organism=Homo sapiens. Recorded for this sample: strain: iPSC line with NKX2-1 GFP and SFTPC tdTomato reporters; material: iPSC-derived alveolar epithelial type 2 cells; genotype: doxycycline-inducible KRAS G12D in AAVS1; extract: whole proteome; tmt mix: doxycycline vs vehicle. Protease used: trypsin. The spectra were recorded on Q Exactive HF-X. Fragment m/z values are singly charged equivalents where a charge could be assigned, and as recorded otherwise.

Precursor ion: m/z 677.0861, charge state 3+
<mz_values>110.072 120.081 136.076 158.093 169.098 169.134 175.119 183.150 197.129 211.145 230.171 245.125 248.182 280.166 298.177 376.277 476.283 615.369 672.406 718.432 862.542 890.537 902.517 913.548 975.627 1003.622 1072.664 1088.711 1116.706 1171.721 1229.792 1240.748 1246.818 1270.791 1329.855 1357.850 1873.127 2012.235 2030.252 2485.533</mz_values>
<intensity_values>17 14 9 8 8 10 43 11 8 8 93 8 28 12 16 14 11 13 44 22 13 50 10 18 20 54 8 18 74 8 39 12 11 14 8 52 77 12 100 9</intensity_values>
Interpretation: (tmt)-SSK(tmt)ELLLQPVTISR [0.99]
Precursor mass error: +0.8 ppm
Matched intensity: 58%
Bond coverage: 7 of 13
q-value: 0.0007
Protein's organism: Homo sapiens
Measured neutral mass: 2028.236 Da
Explained peaks:
| m/z | ion |
|---|---|
| 158.093 | y(1)-NH3 |
| 175.119 | y(1) |
| 230.171 | whole tag |
| 245.125 | y(2)-NH3 |
| 280.166 | internal PVT-H2O |
| 298.177 | internal PVT |
| 476.283 | y(4) |
| 672.406 | y(6) |
| 862.542 | a(4) |
| 890.537 | b(4) |
| 913.548 | y(8) |
| 975.627 | a(5) |
| 1003.622 | b(5) |
| 1088.711 | a(6) |
| 1116.706 | b(6) |
| 1229.792 | b(7) |
| 1329.855 | a(8) |
| 1357.850 | b(8) |